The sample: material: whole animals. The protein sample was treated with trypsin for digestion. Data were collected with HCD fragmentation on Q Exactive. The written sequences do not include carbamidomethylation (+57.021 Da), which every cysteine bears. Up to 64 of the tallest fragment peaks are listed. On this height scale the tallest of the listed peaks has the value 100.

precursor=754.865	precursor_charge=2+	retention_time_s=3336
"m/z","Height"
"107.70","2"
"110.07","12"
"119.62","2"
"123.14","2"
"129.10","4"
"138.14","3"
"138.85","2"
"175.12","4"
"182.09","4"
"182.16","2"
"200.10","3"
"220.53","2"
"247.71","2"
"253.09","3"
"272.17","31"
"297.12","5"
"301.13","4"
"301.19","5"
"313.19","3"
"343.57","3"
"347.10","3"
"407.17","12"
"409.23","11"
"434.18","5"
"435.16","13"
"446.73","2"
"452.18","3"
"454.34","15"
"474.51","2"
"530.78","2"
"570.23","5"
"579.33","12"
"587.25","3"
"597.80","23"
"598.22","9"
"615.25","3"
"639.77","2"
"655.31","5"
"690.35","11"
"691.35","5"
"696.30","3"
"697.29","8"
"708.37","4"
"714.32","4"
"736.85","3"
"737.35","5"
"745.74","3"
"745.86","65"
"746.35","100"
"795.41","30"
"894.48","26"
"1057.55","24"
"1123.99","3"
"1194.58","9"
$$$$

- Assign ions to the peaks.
  y1 (175.12), y2 (272.17), y3 (409.23), y5 (579.33), y6 (708.37), y7 (795.41), y8 (894.48), y9 (1057.55), y10 (1194.58), y10^2 (597.80), y11^2 (655.31), b2 (200.10), b4 (452.18), b5 (615.25), b6 (714.32), y6-H2O (690.35), y6-NH3 (691.35), b2-H2O (182.09), b3-H2O (297.12), b4-H2O (434.18), b4-NH3 (435.16), b5-NH3 (598.22), b6-H2O (696.30), b6-NH3 (697.29), a5 (587.25), precursor-H2O^2 (745.86), precursor-NH3^2 (746.35), DH internal (253.09), HY internal (301.13), imm. H (110.07)

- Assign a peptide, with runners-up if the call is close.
  QADHYVSEGLHPR
Match confidence: confident

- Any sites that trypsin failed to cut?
  There are none.